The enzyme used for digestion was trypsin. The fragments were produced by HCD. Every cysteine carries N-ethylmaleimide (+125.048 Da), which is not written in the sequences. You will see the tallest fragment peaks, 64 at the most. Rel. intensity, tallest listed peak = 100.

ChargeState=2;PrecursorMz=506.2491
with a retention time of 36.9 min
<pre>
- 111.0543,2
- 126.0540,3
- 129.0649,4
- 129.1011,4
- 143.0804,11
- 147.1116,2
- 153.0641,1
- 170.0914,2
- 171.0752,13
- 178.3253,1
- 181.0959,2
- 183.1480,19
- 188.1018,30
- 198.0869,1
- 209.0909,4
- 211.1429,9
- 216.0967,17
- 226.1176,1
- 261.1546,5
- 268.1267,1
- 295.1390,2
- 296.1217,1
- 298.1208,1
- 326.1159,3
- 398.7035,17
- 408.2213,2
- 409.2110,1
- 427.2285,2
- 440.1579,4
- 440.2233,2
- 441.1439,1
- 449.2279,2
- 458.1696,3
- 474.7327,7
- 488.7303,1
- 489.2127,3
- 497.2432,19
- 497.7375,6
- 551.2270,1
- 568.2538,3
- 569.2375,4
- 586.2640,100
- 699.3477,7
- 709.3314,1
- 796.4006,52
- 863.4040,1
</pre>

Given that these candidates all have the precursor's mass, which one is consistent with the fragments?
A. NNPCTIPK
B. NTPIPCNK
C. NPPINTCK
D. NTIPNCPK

B, that is, NTPIPCNK.

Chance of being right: 99%
Explained peaks:
147.1116: y1
261.1546: y2
489.2127: y3
586.2640: y4
699.3477: y5
796.4006: y6
398.7035: y6^2
449.2279: y7^2
216.0967: b2
129.1011: y1-H2O
568.2538: y4-H2O
569.2375: y4-NH3
440.2233: y7-H2O^2
198.0869: b2-H2O
295.1390: b3-H2O
296.1217: b3-NH3
408.2213: b4-H2O
409.2110: b4-NH3
188.1018: a2
497.2432: parent-H2O^2
497.7375: parent-NH3^2
183.1480: int PI-CO
211.1429: int PI
298.1208: int PC-CO
326.1159: int PC
440.1579: int PCN